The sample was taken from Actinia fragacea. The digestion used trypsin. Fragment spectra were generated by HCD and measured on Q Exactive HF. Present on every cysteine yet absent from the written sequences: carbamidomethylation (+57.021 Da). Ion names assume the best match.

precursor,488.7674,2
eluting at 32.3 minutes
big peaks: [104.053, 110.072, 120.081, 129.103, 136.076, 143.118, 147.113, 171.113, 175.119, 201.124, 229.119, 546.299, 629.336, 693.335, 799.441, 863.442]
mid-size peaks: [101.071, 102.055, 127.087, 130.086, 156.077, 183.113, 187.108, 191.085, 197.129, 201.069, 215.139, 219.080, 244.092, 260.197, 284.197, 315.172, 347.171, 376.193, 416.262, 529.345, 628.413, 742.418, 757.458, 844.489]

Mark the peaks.
104.05 [M immonium] | 143.12 [a2] | 171.11 [b2] | 175.12 [y1] | 284.20 [b3] | 315.17 [y6-CH4SO^2] | 347.17 [y6^2] | 376.19 [y3] | 546.30 [y5] | 629.34 [y6-CH4SO] | 693.34 [y6] | 742.42 [y7-CH4SO] | 799.44 [y8-CH4SO] | 863.44 [y8]

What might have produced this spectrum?
IGLM[Oxidation]GLNSR
Estimated confidence: secure, 99%

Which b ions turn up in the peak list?
b2 and b3.

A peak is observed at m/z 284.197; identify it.
The ion b3 accounts for m/z 284.197: the first 3 residues (IGL), charge 1+.